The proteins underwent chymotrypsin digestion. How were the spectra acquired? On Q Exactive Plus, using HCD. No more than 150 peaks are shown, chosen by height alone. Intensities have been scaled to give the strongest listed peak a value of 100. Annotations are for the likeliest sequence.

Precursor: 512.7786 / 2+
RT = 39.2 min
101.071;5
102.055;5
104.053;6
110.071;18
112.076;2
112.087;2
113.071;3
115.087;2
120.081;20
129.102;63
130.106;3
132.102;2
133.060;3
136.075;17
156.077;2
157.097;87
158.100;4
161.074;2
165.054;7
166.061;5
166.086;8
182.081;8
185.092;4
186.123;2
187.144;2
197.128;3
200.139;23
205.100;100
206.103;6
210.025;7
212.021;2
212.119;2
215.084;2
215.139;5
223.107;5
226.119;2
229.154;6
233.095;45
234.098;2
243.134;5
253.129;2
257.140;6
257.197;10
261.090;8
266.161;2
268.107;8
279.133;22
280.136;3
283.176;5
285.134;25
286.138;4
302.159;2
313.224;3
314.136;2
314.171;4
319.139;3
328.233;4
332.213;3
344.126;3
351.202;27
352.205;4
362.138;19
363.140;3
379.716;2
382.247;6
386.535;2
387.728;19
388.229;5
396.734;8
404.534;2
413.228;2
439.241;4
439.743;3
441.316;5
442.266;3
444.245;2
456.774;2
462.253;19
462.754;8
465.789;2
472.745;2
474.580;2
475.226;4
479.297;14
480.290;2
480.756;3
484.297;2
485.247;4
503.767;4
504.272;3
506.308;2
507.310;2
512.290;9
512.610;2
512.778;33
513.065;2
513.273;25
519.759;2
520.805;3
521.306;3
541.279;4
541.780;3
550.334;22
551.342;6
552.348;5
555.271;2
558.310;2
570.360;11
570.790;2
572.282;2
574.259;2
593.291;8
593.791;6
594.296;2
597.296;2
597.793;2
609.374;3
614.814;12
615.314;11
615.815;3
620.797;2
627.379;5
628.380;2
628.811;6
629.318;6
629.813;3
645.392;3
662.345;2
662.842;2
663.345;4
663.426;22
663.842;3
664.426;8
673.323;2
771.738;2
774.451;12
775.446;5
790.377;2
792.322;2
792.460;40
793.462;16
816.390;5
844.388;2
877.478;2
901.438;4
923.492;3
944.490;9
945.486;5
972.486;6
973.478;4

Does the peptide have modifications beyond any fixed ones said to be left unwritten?
Nope.

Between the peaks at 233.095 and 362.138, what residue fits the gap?
The separation is 129.043, consistent with glutamate (E) at residue mass 129.043.

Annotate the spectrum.
| m/z | ion |
|---|---|
| 166.09 | y1 +F |
| 223.11 | y2 +G |
| 351.20 | y3 +K |
| 479.30 | y4 +K |
| 550.33 | y5 +A |
| 332.21 | y6++ +L |
| 792.46 | y7 +E |
| 396.73 | y7++ |
| 462.25 | y8++ +M |
| 233.10 | b2 +TM |
| 362.14 | b3 +E |
| 475.23 | b4 +L |
| 774.45 | y7-H2O |
| 387.73 | y7-H2O++ |
| 215.08 | b2-H2O |
| 344.13 | b3-H2O |
| 205.10 | a2 |
| 512.78 | precursor++ |
| 186.12 | KG internal |
| 200.14 | AK internal |
| 215.14 | EL-CO internal |
| 243.13 | EL internal |
| 257.20 | KK internal |
| 261.09 | ME internal |
| 313.22 | LAK internal |
| 314.17 | ELA internal |
| 328.23 | AKK internal |
| 441.32 | LAKK internal |
| 442.27 | ELAK internal |
| 102.06 | E immonium |
| 104.05 | M immonium |
| 120.08 | F immonium |
| 206.10 | a2 M+1 |
| 234.10 | b2 M+1 |
| 352.21 | y3 M+1 |
| 363.14 | b3 M+1 |
| 388.23 | y7-H2O++ M+1 |
| 462.75 | y8++ M+1 |
| 551.34 | y5 M+1 |
| 793.46 | y7 M+1 |

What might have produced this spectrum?
* TMELAKKGF (prob. 0.99)

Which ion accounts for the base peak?
The peak at m/z 205.100 is the ion a2, which here means the first 2 residues (TM), charge 1+, minus CO.